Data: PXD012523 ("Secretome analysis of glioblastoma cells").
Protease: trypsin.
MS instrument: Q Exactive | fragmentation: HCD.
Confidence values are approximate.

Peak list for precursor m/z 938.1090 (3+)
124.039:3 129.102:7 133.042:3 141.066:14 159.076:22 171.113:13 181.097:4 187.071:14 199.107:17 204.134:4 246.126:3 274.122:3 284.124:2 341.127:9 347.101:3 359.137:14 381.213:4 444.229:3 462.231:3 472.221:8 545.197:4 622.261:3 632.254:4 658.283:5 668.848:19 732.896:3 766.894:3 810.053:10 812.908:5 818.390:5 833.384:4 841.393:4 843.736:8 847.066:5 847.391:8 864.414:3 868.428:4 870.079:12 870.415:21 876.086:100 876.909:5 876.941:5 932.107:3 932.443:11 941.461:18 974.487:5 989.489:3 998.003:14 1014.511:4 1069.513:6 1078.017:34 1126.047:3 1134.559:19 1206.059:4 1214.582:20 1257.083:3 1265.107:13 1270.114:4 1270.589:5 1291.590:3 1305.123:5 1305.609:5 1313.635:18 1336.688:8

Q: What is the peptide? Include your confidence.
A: GEPTC[Carbamidomethyl]LC[Carbamidomethyl]IEQC[Carbamidomethyl]KPHKRPVC[Carbamidomethyl]GSNGK
Probability: 99%

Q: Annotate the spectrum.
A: y1-H2O 129.102, Imm-C(cam) 133.042, a2 159.076, internal-PT-CO 171.113, internal-PT-H2O 181.097, b2 187.071, internal-PT 199.107, y2 204.134, internal-C[Carbamidomethyl]L-CO 246.126, internal-C[Carbamidomethyl]L 274.122, b3 284.124, internal-PTC[Carbamidomethyl]-H2O 341.127, internal-PTC[Carbamidomethyl] 359.137, y5 462.231, internal-PTC[Carbamidomethyl]L 472.221, b5 545.197, y6 622.261, internal-PTC[Carbamidomethyl]LC[Carbamidomethyl] 632.254, b6 658.283, y12++ 668.848, y13++ 732.896, y14++ 812.908, y21+++ 843.736, y15-NH3++ 868.428, y22+++ 876.086, y15++ 876.941, parent-H2O+++ 932.107, y16++ 941.461, y9 974.487, y17-NH3++ 989.489, y17++ 998.003, y18-NH3++ 1069.513, y18++ 1078.017, y19-NH3++ 1126.047, y19++ 1134.559, y20-NH3++ 1206.059, y20++ 1214.582, y21++ 1265.107, y22-NH3++ 1305.123, y22++ 1313.635, y12 1336.688